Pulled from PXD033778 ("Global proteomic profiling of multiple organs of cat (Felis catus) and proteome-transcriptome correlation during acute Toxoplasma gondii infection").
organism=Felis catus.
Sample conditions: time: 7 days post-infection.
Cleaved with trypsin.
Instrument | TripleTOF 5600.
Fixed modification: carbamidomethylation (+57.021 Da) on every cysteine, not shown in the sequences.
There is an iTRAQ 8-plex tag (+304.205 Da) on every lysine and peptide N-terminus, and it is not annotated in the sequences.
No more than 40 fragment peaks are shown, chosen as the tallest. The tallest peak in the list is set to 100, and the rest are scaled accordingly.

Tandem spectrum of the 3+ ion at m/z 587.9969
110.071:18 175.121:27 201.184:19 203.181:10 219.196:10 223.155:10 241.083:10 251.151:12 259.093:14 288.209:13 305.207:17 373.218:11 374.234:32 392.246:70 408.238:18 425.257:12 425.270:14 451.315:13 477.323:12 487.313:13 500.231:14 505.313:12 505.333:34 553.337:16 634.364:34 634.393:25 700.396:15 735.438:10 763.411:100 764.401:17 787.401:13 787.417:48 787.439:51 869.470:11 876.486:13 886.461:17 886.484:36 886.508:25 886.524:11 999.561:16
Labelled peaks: 110.071 -> imm H, 175.121 -> y1, 223.155 -> int HL-CO, 241.083 -> int EE-H2O, 251.151 -> int HL, 259.093 -> int EE, 288.209 -> y2, 392.246 -> b1, 408.238 -> y3-NH3, 425.257 -> y3, 487.313 -> b2-H2O, 505.333 -> b2, 634.364 -> b3, 700.396 -> y5, 763.411 -> b4, 787.417 -> y6, 869.470 -> y7-NH3, 876.486 -> b5, 886.484 -> y7, 999.561 -> y8
Hits:
1. SIEEIVSFQHLR 0.99
Modified residues: only the fixed ones | Theoretical neutral mass: 1760.9728 Da | Explained intensity: 60% | Protein: LRRC8 pannexin-like TM region domain-containing protein (LRRC8A, A0ABI7Z0R3) | Protein positions: 581-592 | Species: Felis catus | Residues whose order the peaks leave open: F8-Q9